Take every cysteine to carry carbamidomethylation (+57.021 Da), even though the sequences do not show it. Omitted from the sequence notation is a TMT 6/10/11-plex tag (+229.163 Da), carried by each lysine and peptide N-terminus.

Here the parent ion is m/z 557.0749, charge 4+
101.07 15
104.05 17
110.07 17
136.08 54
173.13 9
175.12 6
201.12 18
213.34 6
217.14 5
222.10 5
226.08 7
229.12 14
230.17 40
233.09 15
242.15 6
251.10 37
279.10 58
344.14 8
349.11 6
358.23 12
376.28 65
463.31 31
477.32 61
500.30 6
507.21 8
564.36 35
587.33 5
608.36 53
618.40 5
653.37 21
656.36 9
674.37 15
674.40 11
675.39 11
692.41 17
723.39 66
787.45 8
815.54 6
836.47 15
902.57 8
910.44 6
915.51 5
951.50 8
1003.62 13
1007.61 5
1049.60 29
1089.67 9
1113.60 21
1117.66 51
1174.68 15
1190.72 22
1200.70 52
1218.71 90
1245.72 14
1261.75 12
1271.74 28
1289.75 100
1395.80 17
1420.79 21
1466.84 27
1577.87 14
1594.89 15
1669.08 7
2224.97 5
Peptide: KEVSTNTAMIQTSK
P(correct): 0.99
Modified residues: only the fixed ones
Calculated mass: 2224.2706 Da
Cleavages seen: 11 of 13
Source protein: Keratin, type I cytoskeletal 13 (KRT13, P13646)
Residues: 305-318
Protein's organism: Homo sapiens
Measured neutral mass: 2224.270 Da
Annotation: 1289.75 b8; 1218.71 b7; 376.28 y1; 1200.70 b7-H2O; 1117.66 b6; 230.17 intact tag; 564.36 y3; 463.31 y2; 1271.74 b8-H2O; 1190.72 a7; 1420.79 b9; 692.41 y4; 104.05 immonium M; 101.07 immonium Q; 1003.62 b5; 1261.75 a8; 675.39 y4-NH3; 674.40 y4-H2O; 1089.67 a6; 902.57 b4; 815.54 b3

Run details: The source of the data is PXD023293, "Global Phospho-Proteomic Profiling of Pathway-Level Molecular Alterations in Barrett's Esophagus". The sample comes from Homo sapiens. The protease here was trypsin. MS used: Q Exactive HF-X. Fragment m/z values are singly charged equivalents where a charge could be assigned, and as recorded otherwise.